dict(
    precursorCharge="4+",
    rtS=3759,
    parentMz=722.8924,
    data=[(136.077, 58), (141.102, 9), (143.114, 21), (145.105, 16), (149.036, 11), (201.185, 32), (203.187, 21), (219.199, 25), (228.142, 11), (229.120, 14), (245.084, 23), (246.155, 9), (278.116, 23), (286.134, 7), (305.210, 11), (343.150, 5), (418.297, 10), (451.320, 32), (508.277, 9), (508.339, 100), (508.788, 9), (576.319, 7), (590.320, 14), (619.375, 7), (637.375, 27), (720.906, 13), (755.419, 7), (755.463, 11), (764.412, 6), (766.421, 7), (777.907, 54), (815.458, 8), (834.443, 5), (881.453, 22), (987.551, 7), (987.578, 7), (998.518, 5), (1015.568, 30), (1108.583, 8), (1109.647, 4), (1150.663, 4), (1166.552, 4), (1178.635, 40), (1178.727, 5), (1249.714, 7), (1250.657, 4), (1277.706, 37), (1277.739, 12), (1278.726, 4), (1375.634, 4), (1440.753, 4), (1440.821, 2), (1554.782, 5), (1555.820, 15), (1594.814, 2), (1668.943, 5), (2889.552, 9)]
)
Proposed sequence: [iTRAQ8plex]-RFFPYYVYNIIGGLDEEGK[iTRAQ8plex] (firm)
Monoisotopic mass: 2887.5370 Da
Share of listed intensity explained: 57%
Bonds covered: 13 of 18
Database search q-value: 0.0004
Protein match: Proteasome subunit beta type-1 (PSMB1, P20618)
Location: 128-146
Protein's organism: Homo sapiens
Measured neutral mass: 2887.540 Da
Peak identities: 136.077 Imm-Y | 229.120 int(LD) | 278.116 int(YN) | 451.320 y1 | 508.339 y2 | 619.375 y3-H2O | 637.375 y3 | 755.463 b3 | 766.421 y4 | 777.907 b9 2+ | 834.443 b10 2+ | 881.453 y5 | 987.578 a5 | 1015.568 b5 | 1108.583 y8 | 1178.635 b6 | 1277.706 b7 | 1440.753 b8 | 1554.782 b9 | 1594.814 y12-NH3

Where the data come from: The biological material was derived from Homo sapiens. Recorded for this sample: strain: Calu-3; material: cells. Proteins were digested with trypsin. Which instrument? TripleTOF 5600.